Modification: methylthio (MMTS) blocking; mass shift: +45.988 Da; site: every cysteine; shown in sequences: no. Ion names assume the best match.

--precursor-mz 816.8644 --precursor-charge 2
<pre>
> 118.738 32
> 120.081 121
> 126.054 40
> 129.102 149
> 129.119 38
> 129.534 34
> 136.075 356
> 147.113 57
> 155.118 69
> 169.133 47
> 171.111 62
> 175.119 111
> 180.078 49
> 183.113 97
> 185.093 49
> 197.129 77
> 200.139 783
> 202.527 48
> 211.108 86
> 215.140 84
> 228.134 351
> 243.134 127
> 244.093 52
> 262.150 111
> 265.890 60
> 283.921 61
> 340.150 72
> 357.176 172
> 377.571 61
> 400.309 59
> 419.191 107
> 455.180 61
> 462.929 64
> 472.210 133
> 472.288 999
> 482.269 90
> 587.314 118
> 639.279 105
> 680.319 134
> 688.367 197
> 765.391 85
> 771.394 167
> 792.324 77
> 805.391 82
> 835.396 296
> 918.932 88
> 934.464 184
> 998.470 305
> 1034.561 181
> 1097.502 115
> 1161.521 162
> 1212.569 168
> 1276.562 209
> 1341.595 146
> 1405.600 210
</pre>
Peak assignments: y1+ = 175.12; y2+ = 262.15; y4+ = 472.29; y5+ = 587.31; y6+ = 688.37; y7+ = 835.40; y8+ = 998.47; y9+ = 1161.52; y10+ = 1276.56; y11+ = 1405.60; b2+ = 228.13; b3+ = 357.18; b4+ = 472.21; y7-CH4SO+ = 771.39; y8-CH4SO+ = 934.46; y11-CH4SO+ = 1341.60; b2-NH3+ = 211.11; b3-NH3+ = 340.15; b4-NH3+ = 455.18; a2+ = 200.14; internal LE-CO = 215.14; internal LE = 243.13; Imm-Y = 136.08
Suggested sequence: NLEDYYM[Oxidation]TDPISR
Confidence: 99%
Mods: oxidation on M7
Monoisotopic mass: 1631.7137 Da
Share of listed intensity explained: 68%
Bonds covered: 10 of 12
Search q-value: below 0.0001
Taxon: Diaphorina citri
Measured neutral mass: 1631.714 Da
Order not shown by the fragments: N1-L2, P10-I11

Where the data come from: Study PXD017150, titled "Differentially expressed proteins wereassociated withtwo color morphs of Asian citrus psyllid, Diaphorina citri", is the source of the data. Source species: Diaphorina citri. Protease: trypsin. The measurements were made on Q Exactive.